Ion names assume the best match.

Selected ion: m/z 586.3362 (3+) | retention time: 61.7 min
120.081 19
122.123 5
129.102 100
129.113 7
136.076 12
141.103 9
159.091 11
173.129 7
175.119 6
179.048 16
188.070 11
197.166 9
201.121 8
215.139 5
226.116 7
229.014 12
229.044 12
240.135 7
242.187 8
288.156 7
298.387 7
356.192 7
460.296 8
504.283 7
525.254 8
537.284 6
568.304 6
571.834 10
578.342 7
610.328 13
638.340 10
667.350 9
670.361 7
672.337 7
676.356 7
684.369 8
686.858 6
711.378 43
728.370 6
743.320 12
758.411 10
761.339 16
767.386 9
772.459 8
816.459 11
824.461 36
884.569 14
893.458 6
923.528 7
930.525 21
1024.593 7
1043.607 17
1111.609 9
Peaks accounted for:
imm F: 120.081
imm R: 129.113
imm Y: 136.076
y1: 175.119
internal VST: 288.156
y5++: 356.192
b4: 460.296
y8-NH3++: 504.283
y4: 610.328
y12-NH3++: 676.356
y5: 711.378
b8-H2O: 816.459
y6: 824.461
y7: 923.528
y9: 1111.609
Peptide call: KFLASVSTVLTSK(+57.02)YR - 70%

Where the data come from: This sample is of Homo sapiens origin. The protease used was Lys-N. Measured on Orbitrap Eclipse (HCD).